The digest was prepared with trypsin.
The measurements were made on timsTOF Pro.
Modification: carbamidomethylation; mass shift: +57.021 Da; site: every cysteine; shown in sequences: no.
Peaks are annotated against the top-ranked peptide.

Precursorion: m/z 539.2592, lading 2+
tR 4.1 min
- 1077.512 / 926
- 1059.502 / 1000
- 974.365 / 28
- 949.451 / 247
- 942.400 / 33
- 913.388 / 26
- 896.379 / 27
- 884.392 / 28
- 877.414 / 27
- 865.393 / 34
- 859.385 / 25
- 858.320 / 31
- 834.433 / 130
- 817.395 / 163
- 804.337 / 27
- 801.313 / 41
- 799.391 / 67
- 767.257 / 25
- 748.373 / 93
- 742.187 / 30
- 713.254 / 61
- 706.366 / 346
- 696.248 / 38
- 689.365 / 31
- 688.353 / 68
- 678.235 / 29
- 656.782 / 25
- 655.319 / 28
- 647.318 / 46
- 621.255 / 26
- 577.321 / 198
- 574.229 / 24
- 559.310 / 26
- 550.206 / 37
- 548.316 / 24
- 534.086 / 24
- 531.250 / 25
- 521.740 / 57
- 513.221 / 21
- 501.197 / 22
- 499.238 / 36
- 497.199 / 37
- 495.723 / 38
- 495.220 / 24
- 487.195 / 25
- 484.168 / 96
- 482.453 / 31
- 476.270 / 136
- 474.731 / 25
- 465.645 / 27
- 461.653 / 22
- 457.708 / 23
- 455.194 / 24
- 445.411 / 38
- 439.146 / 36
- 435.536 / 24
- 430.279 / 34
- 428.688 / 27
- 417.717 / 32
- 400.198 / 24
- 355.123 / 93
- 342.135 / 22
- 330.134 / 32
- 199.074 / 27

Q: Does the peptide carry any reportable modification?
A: No modifications to list.

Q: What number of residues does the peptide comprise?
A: Number of residues: 9.

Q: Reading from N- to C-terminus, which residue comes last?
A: It is lysine (K).

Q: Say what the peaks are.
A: 476.270 = y(4); 577.321 = y(5) +T; 706.366 = y(6) +E; 834.433 = y(7) +Q; 417.717 = y(7)++; 949.451 = y(8) +D; 501.197 = b(4); 559.310 = y(5)-H2O; 688.353 = y(6)-H2O; 817.395 = y(7)-NH3; 355.123 = b(3)-NH3; 484.168 = b(4)-NH3; 913.388 = b(8)-H2O; 1077.512 = prec

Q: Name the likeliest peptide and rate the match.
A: QDQETESIK
Match confidence: confident

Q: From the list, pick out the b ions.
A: b4.

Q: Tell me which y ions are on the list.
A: y4, y5, y6, y7 and y8.